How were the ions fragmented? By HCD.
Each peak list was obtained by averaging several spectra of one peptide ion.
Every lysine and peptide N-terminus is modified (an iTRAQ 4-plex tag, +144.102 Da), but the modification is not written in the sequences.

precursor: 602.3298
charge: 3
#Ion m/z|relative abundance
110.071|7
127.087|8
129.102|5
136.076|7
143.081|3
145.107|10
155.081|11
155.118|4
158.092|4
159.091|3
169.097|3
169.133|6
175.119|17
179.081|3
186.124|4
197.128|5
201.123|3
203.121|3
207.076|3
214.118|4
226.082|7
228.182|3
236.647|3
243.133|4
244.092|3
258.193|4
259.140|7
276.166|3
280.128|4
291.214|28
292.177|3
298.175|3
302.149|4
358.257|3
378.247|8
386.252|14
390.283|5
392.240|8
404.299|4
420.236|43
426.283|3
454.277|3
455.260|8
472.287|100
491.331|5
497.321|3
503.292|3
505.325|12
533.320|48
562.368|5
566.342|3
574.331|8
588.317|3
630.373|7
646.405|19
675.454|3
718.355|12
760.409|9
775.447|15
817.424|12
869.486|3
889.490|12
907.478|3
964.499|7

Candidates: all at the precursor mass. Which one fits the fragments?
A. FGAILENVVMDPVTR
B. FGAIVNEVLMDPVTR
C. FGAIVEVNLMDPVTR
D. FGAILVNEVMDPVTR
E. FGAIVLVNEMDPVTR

A: FGAILENVVMDPVTR.

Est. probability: 0.99
Peak identities:
175.119  y1
276.166  y2
472.287  y4
236.647  y4++
718.355  y6
817.424  y7
292.177  b1
420.236  b3
533.320  b4
646.405  b5
775.447  b6
889.490  b7
158.092  y1-NH3
259.140  y2-NH3
454.277  y4-H2O
455.260  y4-NH3
392.240  a3
505.325  a4
169.133  PV-CO internal
186.124  NV-CO internal
197.128  PV internal
201.123  VT internal
214.118  NV internal
226.082  EN-H2O internal
243.133  LE internal
244.092  EN internal
298.175  PVT internal
145.107  cleaved tag